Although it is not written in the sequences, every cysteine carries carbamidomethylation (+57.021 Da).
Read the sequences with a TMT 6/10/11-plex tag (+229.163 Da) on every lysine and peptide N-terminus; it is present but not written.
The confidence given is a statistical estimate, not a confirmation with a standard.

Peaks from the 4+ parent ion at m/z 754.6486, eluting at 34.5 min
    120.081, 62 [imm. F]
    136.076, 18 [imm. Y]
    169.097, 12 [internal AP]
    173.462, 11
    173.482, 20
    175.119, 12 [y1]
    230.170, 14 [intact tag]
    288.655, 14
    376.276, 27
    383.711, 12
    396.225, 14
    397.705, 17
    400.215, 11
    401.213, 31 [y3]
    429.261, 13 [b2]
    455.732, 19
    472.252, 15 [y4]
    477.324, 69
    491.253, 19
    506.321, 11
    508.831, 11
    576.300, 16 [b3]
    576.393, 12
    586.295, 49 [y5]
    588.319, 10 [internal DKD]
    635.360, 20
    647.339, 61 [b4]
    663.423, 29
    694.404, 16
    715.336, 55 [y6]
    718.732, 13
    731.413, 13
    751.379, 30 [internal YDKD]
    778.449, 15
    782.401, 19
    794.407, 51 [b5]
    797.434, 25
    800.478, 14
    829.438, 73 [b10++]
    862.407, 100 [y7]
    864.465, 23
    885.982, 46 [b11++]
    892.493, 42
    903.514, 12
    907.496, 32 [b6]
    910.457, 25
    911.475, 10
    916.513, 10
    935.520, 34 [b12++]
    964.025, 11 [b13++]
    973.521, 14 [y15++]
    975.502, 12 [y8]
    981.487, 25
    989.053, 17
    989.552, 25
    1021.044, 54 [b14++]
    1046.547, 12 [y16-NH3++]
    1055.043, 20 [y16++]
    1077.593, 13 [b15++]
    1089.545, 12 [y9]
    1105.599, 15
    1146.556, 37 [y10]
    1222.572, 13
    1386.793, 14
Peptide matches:
- QAM(+15.99)AFLYDKDLVGNLFENAPER (0.99)
Precursor error: +2.5 ppm
Share of listed intensity explained: 58%
Source protein: Large ribosomal subunit protein bL17c (CHLRE_02g108850v5, A8I3M4)
Protein's organism: Chlamydomonas reinhardtii
Neutral mass: 3014.565 Da
Residues the ladder does not order: Q1-A2, D8-D10, P20-E21

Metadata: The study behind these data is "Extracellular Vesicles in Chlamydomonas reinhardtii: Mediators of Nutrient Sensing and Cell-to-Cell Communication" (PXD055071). The specimen is from Chlamydomonas reinhardtii. Sample conditions: material: extracellular vesicles from culture medium. Protein cleavage by trypsin. Instrument: Orbitrap Fusion, HCD.